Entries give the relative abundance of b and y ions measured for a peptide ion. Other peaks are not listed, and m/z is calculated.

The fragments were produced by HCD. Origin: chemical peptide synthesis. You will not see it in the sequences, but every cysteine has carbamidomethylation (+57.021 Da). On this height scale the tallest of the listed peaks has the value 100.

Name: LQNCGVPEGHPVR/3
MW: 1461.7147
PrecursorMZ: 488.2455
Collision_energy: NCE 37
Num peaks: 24
175.119 9 y1
186.124 1 y3++
242.150 17 b2
254.653 2 y4++
274.187 1 y2
283.164 4 y5++
347.685 2 y6++
356.193 2 b3
371.240 40 y3
396.212 53 y7++
445.746 2 y8++
474.257 1 y9++
508.299 6 y4
516.224 1 b4
554.272 1 y10++
565.320 31 y5
573.245 1 b5
611.293 1 y11++
672.313 1 b6
694.363 13 y6
791.416 100 y7
890.484 3 y8
947.506 10 y9
1107.536 1 y10

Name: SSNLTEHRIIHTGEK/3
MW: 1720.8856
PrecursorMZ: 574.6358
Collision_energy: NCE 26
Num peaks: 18
147.113 20 y1
175.071 17 b2
289.114 16 b3
402.198 6 b4
434.225 4 y4
477.280 5 y8++
519.770 5 b9++
545.809 23 y9++
571.283 7 y5
576.312 5 b10++
610.331 20 y10++
644.841 4 b11++
660.855 100 y11++
695.365 6 b12++
717.397 59 y12++
774.418 90 y13++
788.397 20 b14++
817.934 15 y14++

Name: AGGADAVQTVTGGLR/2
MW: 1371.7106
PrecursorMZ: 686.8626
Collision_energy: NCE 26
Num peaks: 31
129.066 2 b2
175.119 5 y1
186.087 10 b3
257.124 11 b4
288.203 1 y2
345.224 3 y3
372.151 21 b5
402.246 15 y4
416.238 1 y8++
443.188 25 b6
465.772 1 y9++
503.294 30 y5
542.257 27 b7
558.804 1 y11++
594.323 1 y12++
602.362 18 y6
622.833 2 y13++
651.344 2 y14++
670.315 9 b8
703.410 46 y7
771.363 3 b9
831.468 100 y8
870.432 3 b10
930.537 47 y9
971.479 1 b11
1001.574 22 y10
1028.501 1 b12
1116.601 19 y11
1187.638 1 y12
1198.606 1 b14
1244.659 1 y13

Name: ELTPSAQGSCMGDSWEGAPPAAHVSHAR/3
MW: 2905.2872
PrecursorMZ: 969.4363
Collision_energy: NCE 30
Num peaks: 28
175.119 3 y1
243.134 23 b2
344.182 4 b3
383.215 3 y3
470.247 13 y4
473.254 16 y9++
521.781 98 y10++
557.299 7 y11++
569.315 9 y5
585.810 8 y12++
706.374 10 y6
777.411 7 y7
786.887 3 y15++
872.911 3 y17++
938.431 3 y18++
945.501 20 y9
1018.447 4 y19++
1042.554 100 y10
1061.963 7 y20++
1090.474 14 y21++
1113.591 3 y11
1154.503 4 y22++
1170.613 17 y12
1190.021 7 y23++
1233.537 7 y24++
1282.064 24 y25++
1299.655 8 y13
1572.767 3 y15

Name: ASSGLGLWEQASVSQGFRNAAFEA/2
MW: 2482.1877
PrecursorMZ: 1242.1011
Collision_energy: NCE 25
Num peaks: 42
159.076 2 b2
219.098 2 y2
303.130 5 b4
366.166 10 y3
416.214 10 b5
473.235 14 b6
508.240 3 y5
586.320 32 b7
622.283 2 y6
772.399 27 b8
778.384 28 y7
901.441 22 b9
925.453 13 y8
931.463 4 b18++
949.445 5 y17++
982.474 49 y9
988.485 3 b19++
1024.003 9 b20++
1029.500 21 b10
1034.498 3 y19++
1059.522 8 b21++
1091.040 3 y20++
1100.537 26 b11
1110.533 26 y10
1119.551 8 y21++
1133.056 6 b22++
1163.067 5 y22++
1187.569 7 b12
1197.565 100 y11
1197.577 100 b23++
1206.583 2 y23++
1286.638 7 b13
1296.633 24 y12
1373.670 2 b14
1383.665 50 y13
1454.702 34 y14
1501.728 3 b15
1558.750 2 b16
1582.761 26 y15
1711.803 25 y16
1861.919 2 b18
1897.883 20 y17

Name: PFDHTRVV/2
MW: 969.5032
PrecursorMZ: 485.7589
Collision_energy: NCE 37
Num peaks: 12
118.086 6 y1
245.128 11 b2
306.185 24 y5++
360.155 11 b3
363.698 15 y6++
373.256 8 y3
377.685 11 b6++
437.233 19 y7++
474.303 31 y4
611.362 100 y5
726.389 73 y6
873.458 68 y7

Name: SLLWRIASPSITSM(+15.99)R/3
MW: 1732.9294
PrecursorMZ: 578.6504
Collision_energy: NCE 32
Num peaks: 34
175.119 11 y1
201.123 67 b2
255.621 3 y4++
312.163 3 y5++
314.207 8 b3
322.154 2 y2
328.698 5 b5++
385.240 1 b6++
404.205 52 y7++
409.186 21 y3
420.758 2 b7++
447.721 5 y8++
464.274 2 b8++
500.287 3 b4
510.234 70 y4
512.801 2 b9++
556.317 2 b10++
617.832 10 y11++
623.318 29 y5
656.388 16 b5
710.350 38 y6
710.872 62 y12++
767.414 100 y13++
769.472 9 b6
780.416 3 b14++
807.403 27 y7
823.956 1 y14++
840.509 23 b7
894.435 14 y8
927.541 47 b8
965.472 2 y9
1024.594 2 b9
1078.556 1 y10
1111.626 14 b10

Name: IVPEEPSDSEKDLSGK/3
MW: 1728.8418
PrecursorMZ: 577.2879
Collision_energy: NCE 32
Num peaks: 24
147.113 11 y1
204.134 15 y2
213.160 43 b2
291.166 17 y3
324.190 4 y6++
404.250 19 y4
432.227 23 y8++
489.741 4 y9++
519.277 17 y5
533.257 9 y10++
568.298 2 b5
581.783 98 y11++
646.304 28 y12++
647.372 14 y6
710.826 28 y13++
759.352 100 y14++
776.415 5 y7
808.886 2 y15++
863.447 17 y8
978.474 6 y9
1065.506 10 y10
1162.559 58 y11
1291.601 8 y12
1420.644 4 y13

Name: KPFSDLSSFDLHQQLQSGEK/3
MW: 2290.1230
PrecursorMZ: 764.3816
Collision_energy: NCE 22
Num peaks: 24
147.113 9 y1
226.155 18 b2
373.223 4 b3
420.209 9 y4
527.767 24 y9++
562.767 5 b10++
575.282 6 b5
584.309 100 y10++
661.352 5 y6
687.838 26 b12++
715.357 5 y12++
751.867 20 b13++
789.410 15 y7
802.389 6 y14++
815.897 9 b14++
858.931 9 y15++
872.439 7 b15++
917.469 24 y8
936.468 11 b16++
959.961 10 y17++
1033.495 34 y18++
1073.016 9 b19++
1082.021 36 y19++
1124.526 34 b10

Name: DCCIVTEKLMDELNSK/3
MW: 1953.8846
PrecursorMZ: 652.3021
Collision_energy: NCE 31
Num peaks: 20
147.113 89 y1
234.145 30 y2
276.065 80 b2
348.188 33 y3
436.096 38 b3
461.272 17 y4
539.284 38 y9++
590.314 49 y5
603.805 16 y10++
654.329 72 y11++
703.863 100 y12++
705.341 59 y6
760.405 61 y13++
836.382 79 y7
840.421 92 y14++
949.466 66 y8
1077.561 24 y9
1206.604 20 y10
1307.651 32 y11
1406.720 11 y12

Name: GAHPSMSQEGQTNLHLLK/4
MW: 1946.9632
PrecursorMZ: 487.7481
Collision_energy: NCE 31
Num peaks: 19
129.066 23 b2
147.113 89 y1
260.197 57 y2
266.125 100 b3
291.129 7 b6++
334.645 11 b7++
373.281 41 y3
419.761 11 y7++
450.210 70 b5
510.340 67 y4
512.301 49 y9++
576.822 11 y10++
607.309 9 y16+++
623.424 26 y5
668.282 38 b7
737.467 42 y6
796.341 23 b8
838.515 68 y7
1023.595 9 y9

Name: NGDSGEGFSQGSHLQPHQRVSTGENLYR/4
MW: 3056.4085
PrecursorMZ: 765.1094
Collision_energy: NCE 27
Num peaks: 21
172.072 32 b2
175.119 7 y1
287.099 21 b3
374.131 10 b4
560.195 6 b6
645.670 4 y16+++
693.688 9 y18+++
694.352 8 y5
736.374 7 y19+++
778.900 38 y13++
814.407 20 y21+++
833.414 100 y22+++
842.929 15 y14++
876.428 32 y23+++
895.436 64 y24+++
899.471 13 y15++
924.446 76 y25+++
962.789 23 y26+++
968.001 8 y16++
981.796 15 y27+++
1040.028 9 y18++